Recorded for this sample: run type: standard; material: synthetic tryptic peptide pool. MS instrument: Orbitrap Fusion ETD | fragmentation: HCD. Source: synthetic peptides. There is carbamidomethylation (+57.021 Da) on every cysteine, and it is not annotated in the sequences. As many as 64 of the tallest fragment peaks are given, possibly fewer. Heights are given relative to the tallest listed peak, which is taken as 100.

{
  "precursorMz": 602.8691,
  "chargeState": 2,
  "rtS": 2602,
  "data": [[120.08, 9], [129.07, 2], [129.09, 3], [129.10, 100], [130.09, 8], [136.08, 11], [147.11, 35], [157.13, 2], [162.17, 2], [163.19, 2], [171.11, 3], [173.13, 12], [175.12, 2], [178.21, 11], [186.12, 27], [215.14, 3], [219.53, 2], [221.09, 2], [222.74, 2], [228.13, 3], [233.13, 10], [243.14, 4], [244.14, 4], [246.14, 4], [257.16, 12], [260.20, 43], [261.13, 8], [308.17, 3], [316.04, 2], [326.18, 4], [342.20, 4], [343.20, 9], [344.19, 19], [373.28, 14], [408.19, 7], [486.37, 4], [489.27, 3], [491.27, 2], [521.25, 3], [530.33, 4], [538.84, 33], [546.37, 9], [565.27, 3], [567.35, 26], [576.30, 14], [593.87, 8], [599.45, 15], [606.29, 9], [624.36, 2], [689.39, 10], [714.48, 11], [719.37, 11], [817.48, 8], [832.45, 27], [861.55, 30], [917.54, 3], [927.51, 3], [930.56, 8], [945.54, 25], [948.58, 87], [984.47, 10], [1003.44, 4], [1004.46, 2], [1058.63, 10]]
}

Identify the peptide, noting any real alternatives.
1. AGKSFDLLILK (confident, 99%)

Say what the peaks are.
- F immonium, 120.08
- b2, 129.07
- y1-H2O, 129.10
- y1-NH3, 130.09
- y1, 147.11
- int GK, 186.12
- b3, 257.16
- y2, 260.20
- b4-H2O, 326.18
- int DLL, 342.20
- b4, 344.19
- y3, 373.28
- y4, 486.37
- int FDLL, 489.27
- b5, 491.27
- y9-NH3^2, 530.33
- y9^2, 538.84
- y10^2, 567.35
- p-H2O^2, 593.87
- y5, 599.45
- b6, 606.29
- y6, 714.48
- b7, 719.37
- b8, 832.45
- y7, 861.55
- y8-H2O, 930.56
- b9, 945.54
- y8, 948.58
- b10, 1058.63

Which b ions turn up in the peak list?
b2, b3, b4, b5, b6, b7, b8, b9 and b10.